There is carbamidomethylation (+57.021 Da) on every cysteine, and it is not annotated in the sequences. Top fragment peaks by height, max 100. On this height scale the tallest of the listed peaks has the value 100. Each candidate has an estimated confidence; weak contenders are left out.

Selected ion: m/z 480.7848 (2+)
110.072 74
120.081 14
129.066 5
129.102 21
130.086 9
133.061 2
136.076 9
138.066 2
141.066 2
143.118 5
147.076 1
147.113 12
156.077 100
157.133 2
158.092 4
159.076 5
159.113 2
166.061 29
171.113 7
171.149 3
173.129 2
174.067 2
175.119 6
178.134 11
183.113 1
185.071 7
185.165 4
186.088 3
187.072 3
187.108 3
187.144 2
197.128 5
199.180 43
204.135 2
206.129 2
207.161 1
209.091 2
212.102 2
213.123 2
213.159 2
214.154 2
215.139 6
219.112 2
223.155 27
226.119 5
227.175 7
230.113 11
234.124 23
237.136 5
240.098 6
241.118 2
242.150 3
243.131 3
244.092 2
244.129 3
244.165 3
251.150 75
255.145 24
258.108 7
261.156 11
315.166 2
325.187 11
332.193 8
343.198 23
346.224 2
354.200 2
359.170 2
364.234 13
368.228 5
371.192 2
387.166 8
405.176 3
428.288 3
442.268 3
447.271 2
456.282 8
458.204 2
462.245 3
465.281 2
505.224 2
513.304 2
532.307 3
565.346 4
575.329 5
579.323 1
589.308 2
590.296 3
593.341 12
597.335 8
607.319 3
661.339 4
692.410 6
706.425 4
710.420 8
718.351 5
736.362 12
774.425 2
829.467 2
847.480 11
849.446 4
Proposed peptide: LHLTQIVH
Confidence: 99%
Other candidates: -
Chemical formula: C44H73N13O11
Theoretical neutral mass: 959.5553 Da
Cleavages seen: 7 of 7
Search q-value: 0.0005
Neutral mass: 959.555 Da
Specificity: one end was not made by the enzyme
Residues the ladder does not order: none
Explained peaks:
ion	m/z
y1	156.077
b2	251.150
H immonium	110.072
a2	223.155
y2	255.145
internal-LTQ	343.198
b3	364.234
b5	593.341
internal-LTQ-H2O	325.187
y7	847.480
internal-TQ	230.113
internal-LTQI	456.282
y5	597.335
y6	710.420
internal-LT	215.139
y6-H2O	692.410
y3	368.228
b5-H2O	575.329
internal-LT-H2O	197.128
y2-H2O	237.136
a5	565.346
b6	706.425
internal-IV-CO	185.165
internal-TQIV	442.268
internal-QI	242.150
y7-H2O	829.467
y1-H2O	138.066
internal-IV	213.159
internal-QI-CO	214.154
b4-H2O	447.271
b3-H2O	346.224
internal-TQ-H2O	212.102
internal-LT-CO	187.144
b4	465.281
y5-H2O	579.323

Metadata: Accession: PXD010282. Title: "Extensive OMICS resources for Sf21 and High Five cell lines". Organisms in this study: Spodoptera frugiperda and Trichoplusia ni. Recorded for this sample: strain: Sf21; material: cells; extract: tryptic peptides, high pH reversed-phase prefractionated; method: MaxQuant Andromeda peak list, HCD FTMS. The enzyme used for digestion was trypsin. Fragment m/z values are singly charged equivalents where a charge could be assigned, and as recorded otherwise.